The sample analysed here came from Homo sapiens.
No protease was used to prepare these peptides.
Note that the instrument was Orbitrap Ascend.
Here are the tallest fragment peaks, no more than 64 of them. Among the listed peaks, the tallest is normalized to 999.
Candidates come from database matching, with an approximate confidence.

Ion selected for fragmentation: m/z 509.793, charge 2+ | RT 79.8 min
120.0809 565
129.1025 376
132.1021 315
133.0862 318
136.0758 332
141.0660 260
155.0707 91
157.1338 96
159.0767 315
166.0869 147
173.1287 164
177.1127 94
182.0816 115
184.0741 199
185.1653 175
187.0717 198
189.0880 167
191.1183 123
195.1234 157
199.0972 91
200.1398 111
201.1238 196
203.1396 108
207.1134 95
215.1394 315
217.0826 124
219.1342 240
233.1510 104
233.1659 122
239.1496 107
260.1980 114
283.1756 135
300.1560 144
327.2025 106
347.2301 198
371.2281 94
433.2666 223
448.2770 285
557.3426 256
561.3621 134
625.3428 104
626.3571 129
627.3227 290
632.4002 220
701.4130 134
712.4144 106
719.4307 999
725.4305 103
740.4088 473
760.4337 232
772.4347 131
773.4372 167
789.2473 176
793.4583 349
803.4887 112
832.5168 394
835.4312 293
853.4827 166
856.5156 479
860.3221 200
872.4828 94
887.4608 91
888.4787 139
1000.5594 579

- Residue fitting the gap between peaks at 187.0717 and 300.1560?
  Gap 113.0843: leucine or isoleucine (L/I), residue mass 113.0841.

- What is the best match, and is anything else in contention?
  GEISALTSKL
Est. probability: 0.99
Other candidates: n/a

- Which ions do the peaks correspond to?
  132.10 y1
159.08 a2
187.07 b2
260.20 y2
300.16 b3
347.23 y3
448.28 y4
561.36 y5
632.40 y6
719.43 y7
832.52 y8

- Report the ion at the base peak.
  For m/z 719.4307, the assignment is y7: the last 7 residues (SALTSKL), charge 1+.

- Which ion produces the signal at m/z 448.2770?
  m/z 448.2770 is labelled y4, which refers to the last 4 residues (TSKL), charge 1+.

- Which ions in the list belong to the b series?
  b2 and b3.